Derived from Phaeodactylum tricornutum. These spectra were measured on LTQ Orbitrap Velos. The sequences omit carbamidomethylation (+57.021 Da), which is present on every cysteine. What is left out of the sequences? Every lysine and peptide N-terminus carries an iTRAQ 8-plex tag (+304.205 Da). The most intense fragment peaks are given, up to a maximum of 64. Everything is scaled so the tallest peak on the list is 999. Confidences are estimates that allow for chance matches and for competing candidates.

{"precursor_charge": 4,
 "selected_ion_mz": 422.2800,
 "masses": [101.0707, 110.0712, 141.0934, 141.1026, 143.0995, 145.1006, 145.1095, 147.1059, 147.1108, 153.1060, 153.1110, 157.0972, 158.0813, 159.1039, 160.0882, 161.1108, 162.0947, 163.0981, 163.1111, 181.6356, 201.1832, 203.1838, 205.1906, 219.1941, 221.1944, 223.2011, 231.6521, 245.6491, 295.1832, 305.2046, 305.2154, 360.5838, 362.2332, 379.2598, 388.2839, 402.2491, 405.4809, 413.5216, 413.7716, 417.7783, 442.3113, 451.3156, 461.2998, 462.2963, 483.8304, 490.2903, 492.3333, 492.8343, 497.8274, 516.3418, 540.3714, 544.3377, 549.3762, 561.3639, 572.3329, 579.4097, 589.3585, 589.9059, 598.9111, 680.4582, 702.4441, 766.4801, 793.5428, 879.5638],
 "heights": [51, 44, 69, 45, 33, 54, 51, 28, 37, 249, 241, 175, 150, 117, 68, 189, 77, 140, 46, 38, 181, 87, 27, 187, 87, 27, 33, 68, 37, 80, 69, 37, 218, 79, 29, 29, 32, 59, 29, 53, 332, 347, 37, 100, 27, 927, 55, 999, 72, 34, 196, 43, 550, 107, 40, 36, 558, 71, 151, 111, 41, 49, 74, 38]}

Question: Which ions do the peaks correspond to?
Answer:
451.3156 → y1+
442.3113 → y2++
492.8343 → y3++
549.3762 → y4++
598.9111 → y5++
362.2332 → b1+
490.2903 → b2+
589.3585 → b3+
702.4441 → b4+
483.8304 → y3-H2O++
540.3714 → y4-H2O++
589.9059 → y5-H2O++
572.3329 → b3-NH3+
462.2963 → a2+
561.3639 → a3+
417.7783 → p-H2O++++
101.0707 → Q immonium
305.2154 → cleaved tag

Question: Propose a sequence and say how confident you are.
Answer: GQVLTKK - almost certain

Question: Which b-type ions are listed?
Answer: b1, b2, b3 and b4.

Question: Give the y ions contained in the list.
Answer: y1, y2, y3, y4 and y5.